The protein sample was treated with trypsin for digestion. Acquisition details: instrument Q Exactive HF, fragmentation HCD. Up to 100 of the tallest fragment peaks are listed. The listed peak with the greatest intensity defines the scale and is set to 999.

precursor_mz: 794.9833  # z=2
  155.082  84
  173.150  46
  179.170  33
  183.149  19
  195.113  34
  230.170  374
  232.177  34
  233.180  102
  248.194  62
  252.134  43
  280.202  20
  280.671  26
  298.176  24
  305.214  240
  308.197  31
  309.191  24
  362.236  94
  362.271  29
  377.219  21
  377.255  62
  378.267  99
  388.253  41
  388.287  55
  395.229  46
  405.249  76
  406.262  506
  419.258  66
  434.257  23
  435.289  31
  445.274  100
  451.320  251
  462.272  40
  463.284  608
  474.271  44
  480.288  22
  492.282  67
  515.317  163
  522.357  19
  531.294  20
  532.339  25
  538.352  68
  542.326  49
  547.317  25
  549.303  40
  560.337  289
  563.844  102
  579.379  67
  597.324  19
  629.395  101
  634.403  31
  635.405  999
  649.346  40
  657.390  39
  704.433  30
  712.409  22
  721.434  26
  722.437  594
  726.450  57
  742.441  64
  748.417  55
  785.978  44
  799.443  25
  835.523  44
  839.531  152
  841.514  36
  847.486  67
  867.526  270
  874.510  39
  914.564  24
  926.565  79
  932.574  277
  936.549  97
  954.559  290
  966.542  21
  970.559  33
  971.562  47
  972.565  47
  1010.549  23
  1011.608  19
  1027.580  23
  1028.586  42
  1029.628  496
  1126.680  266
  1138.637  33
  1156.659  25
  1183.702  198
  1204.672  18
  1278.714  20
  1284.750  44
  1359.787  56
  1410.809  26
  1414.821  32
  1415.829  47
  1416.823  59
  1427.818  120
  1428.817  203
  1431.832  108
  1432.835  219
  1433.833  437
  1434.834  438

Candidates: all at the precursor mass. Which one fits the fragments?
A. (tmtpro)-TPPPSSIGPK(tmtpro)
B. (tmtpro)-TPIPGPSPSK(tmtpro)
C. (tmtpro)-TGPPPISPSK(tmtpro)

C
Totals of matched b and y ions: 4 for A, 9 for B and 18 for C.

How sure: high
Labelled peaks:
* 635.41 = y3
* 463.28 = b2
* 722.44 = y4
* 406.26 = b1
* 1029.63 = y7
* 954.56 = b7
* 560.34 = b3
* 932.57 = y6
* 867.53 = b6
* 1126.68 = y8
* 451.32 = y1
* 305.21 = tag ion
* 1183.70 = y9
* 515.32 = y7^2
* 839.53 = a6
* 563.84 = y8^2
* 629.40 = a4
* 445.27 = b2-H2O
* 378.27 = a1
* 936.55 = b7-H2O
* 155.08 = int(GP)
* 926.57 = a7
* 405.25 = int(PPPI)
* 538.35 = y2
* 492.28 = int(PPPIS)
* 542.33 = b3-H2O
* 395.23 = int(PPIS)
* 785.98 = precursor-H2O^2
* 835.52 = y5
* 252.13 = int(GPP)
* 657.39 = b4
* 195.11 = int(PP)
* 1138.64 = b9
* 308.20 = int(PPI)
* 435.29 = a2
* 704.43 = y4-H2O
* 532.34 = a3
* 298.18 = int(PIS)
* 914.56 = y6-H2O
* 1011.61 = y7-H2O